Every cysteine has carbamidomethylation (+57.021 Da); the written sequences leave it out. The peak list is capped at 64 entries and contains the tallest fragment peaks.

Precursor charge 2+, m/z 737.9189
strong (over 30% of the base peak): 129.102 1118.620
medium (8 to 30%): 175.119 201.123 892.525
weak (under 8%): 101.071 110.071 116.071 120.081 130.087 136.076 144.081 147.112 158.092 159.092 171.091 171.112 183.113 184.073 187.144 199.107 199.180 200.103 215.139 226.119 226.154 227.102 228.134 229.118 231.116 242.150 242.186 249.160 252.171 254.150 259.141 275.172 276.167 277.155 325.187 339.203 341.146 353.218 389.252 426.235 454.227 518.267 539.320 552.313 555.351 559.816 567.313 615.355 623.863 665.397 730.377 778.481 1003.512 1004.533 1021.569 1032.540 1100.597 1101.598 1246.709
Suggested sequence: DLKPENLLYLTR
Confidence in the match: very high
Modified residues: none
Chemical formula: C67H111N17O20
Calculated monoisotopic mass: 1473.8191 Da
Precursor error: +2.8 ppm
Share of listed intensity explained: 53%
Cleavages seen: 10 of 11
Protein: calcium/calmodulin-dependent protein kinase (camk-1, V5IQT6)
Protein positions: 142-153
Protein's organism: Neurospora crassa
Neutral mass: 1473.823 Da
Fragment matches: {"136.076": "Y immonium", "158.092": "y1-17", "175.119": "y1", "187.144": "internal LT-28", "199.107": "internal PE-28", "201.123": "a2", "215.139": "internal LT", "226.154": "internal KP", "227.102": "internal PE", "228.134": "internal NL", "229.118": "b2", "242.186": "internal LK", "249.160": "internal LY-28", "259.141": "y2-17", "276.167": "y2", "277.155": "internal LY", "339.203": "b3-18", "341.146": "internal PEN", "389.252": "y3", "454.227": "internal PENL", "552.313": "y4", "559.816": "y9^2", "567.313": "internal PENLL", "623.863": "y10^2", "665.397": "y5", "730.377": "internal PENLLY", "778.481": "y6", "892.525": "y7", "1004.533": "y8-17", "1021.569": "y8", "1101.598": "y9-17", "1118.620": "y9", "1246.709": "y10"}

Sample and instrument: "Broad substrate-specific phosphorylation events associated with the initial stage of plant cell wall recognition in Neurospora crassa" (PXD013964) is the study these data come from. In terms of species, the sample is from Neurospora crassa. Conditions of this sample: strain: FGSC 2489; genotype: wild type; medium: Vogel's salts, pre-grown on 2% sucrose; treatment: glucomannodextrins; dose: 2 mM; time: 2 minute. The peptides result from digestion with trypsin. Data were collected on Q Exactive.